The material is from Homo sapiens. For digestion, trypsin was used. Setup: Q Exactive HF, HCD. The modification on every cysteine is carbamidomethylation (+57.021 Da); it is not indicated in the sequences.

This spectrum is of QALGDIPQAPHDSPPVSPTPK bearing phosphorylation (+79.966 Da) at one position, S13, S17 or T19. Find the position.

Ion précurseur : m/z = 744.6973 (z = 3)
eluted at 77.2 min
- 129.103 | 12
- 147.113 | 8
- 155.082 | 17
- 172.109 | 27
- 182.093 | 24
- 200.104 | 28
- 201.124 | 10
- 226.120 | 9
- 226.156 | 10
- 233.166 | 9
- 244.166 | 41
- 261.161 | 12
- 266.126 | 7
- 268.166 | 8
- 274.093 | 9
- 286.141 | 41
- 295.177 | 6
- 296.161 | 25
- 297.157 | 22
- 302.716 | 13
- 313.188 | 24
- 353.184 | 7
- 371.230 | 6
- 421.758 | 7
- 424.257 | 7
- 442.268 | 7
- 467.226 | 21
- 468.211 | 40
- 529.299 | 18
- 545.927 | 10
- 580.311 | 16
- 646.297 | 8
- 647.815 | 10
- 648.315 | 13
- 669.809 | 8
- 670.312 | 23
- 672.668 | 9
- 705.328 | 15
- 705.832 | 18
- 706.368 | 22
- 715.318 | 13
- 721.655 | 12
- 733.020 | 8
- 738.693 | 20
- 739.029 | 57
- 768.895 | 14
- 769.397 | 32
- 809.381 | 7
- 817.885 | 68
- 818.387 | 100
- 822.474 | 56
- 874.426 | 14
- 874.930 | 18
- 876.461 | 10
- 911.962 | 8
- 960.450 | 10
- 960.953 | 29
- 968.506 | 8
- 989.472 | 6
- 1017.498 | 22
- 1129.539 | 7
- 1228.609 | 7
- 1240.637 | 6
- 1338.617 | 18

Answer: S13 (QALGDIPQAPHDS(+79.97)PPVSPTPK). The signal assigned to y5 at 529.299 and y8 at 822.474 is compatible with S13 and not with S17. The site that agrees with y4 at 442.268, y5 at 529.299 and y8 at 822.474 is S13 and not T19.

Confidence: 99%
Marked peaks: y1-H2O at 129.103; y1 at 147.113; a2 at 172.109; b2-H2O at 182.093; b2 at 200.104; internal-PQ at 226.120; y2-H2O at 226.156; y2 at 244.166; internal-LGD at 286.141; b3-H2O at 295.177; b3-NH3 at 296.161; internal-PQA at 297.157; b3 at 313.188; b4-NH3 at 353.184; y4-H2O at 424.257; y4 at 442.268; b5-H2O at 467.226; b5-NH3 at 468.211; y5 at 529.299; b6-H2O at 580.311; internal-PQAPHD at 646.297; y12 2+ at 669.809; y13 2+ at 705.328; y13 2+ M+1 at 705.832; prec-H2O 3+ at 738.693; y15-H3PO4 2+ at 768.895; y15 2+ at 817.885; y15 2+ M+1 at 818.387; y8 at 822.474; y16 2+ at 874.426; y16 2+ M+1 at 874.930; b9-H2O at 876.461; y18 2+ at 960.450; y9 at 989.472; y12-H3PO4 at 1240.637; y12 at 1338.617